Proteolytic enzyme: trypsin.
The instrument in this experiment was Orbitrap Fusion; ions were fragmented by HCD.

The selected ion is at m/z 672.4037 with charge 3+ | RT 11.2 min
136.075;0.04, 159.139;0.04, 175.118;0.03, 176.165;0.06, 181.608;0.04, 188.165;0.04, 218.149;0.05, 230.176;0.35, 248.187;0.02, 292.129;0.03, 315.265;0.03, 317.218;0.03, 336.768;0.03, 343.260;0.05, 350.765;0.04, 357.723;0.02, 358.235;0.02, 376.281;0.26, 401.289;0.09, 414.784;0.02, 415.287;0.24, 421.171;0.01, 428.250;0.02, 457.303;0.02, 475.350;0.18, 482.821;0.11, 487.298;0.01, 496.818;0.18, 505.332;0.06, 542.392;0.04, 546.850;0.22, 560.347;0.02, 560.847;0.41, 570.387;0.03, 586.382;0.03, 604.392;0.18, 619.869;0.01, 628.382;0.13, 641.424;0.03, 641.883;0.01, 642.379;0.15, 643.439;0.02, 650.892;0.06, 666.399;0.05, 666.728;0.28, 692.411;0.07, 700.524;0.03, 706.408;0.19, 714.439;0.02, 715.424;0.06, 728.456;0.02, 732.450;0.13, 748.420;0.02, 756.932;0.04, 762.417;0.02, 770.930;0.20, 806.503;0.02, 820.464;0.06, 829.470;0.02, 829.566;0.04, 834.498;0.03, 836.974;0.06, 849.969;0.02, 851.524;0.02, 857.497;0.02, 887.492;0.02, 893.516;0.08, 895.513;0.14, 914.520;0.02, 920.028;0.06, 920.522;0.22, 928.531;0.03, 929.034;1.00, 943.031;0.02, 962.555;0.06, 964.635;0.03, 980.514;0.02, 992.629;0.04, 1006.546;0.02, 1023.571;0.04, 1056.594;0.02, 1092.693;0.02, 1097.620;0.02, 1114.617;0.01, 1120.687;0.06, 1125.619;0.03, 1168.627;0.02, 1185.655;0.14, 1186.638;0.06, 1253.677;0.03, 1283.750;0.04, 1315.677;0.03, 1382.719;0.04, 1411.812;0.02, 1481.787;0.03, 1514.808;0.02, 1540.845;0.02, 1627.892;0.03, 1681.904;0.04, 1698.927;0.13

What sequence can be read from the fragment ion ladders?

Taking the precursor at m/z 672.4037 with its charge of 3+, we get a neutral mass of 2014.189 Da.

Start at 19.018 (water plus a proton) and follow the y series from the C-terminus:
y1 376.281: +357.263 = K(+229.16)
y2 475.350: +99.069 = V
y3 604.392: +129.042 = E
y4 732.450: +128.058 = Q
y5 895.513: +163.063 = Y
y6 1023.571: +128.058 = Q
y7 1186.638: +163.067 = Y
y8 1315.677: +129.039 = E
Gap from the last y ion to MH+: 699.52 = a gap that may be K(+229.16) + L/I, after taking off the terminal +229.16 (this step gives no order)

b ions read from the N-terminal end; the starting point is a proton (1.007):
b1 343.260: +342.253 = L/I with the terminal +229.16
b2 700.524: +357.264 = K(+229.16)
b3 829.566: +129.042 = E
b4 992.629: +163.063 = Y
b5 1120.687: +128.058 = Q
b6 1283.750: +163.063 = Y
b7 1411.812: +128.062 = Q
b8 1540.845: +129.033 = E
Subtracting water and the last b ion from MH+: 456.34 = a gap that may be K(+229.16) + V (this step gives no order)

[TMT6plex]-LK[TMT6plex]EYQYQEVK[TMT6plex], calculated mass 2014.171 Da, is the peptide that was matched. The steps do not tell L from I, so the letters chosen there are not shown by the ladders.

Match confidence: 99%
Assigned peaks: 136.075 (immonium Y) | 315.265 (a1) | 343.260 (b1) | 350.765 (b2(2+)) | 357.723 (y4-H2O(2+)) | 376.281 (y1) | 415.287 (b3(2+)) | 475.350 (y2) | 496.818 (b4(2+)) | 560.847 (b5(2+)) | 586.382 (y3-H2O) | 604.392 (y3) | 642.379 (b6(2+)) | 666.399 (p-H2O(3+)) | 666.728 (p-NH3(3+)) | 700.524 (b2) | 706.408 (b7(2+)) | 714.439 (y4-H2O) | 715.424 (y4-NH3) | 732.450 (y4) | 762.417 (b8-NH3(2+)) | 770.930 (b8(2+)) | 820.464 (b9(2+)) | 829.566 (b3) | 836.974 (y9(2+)) | 895.513 (y5) | 964.635 (a4) | 992.629 (b4) | 1006.546 (y6-NH3) | 1023.571 (y6) | 1092.693 (a5) | 1120.687 (b5) | 1168.627 (y7-H2O) | 1186.638 (y7) | 1283.750 (b6) | 1315.677 (y8) | 1411.812 (b7) | 1540.845 (b8)
Another precursor seems to contribute: [TMT6plex]-GAVLASEQALR (2+), giving 358.235 (b2) | 457.303 (b3) | 570.387 (b4) | 641.424 (b5) | 728.456 (b6) | 857.497 (b7) | 1056.594 (b9)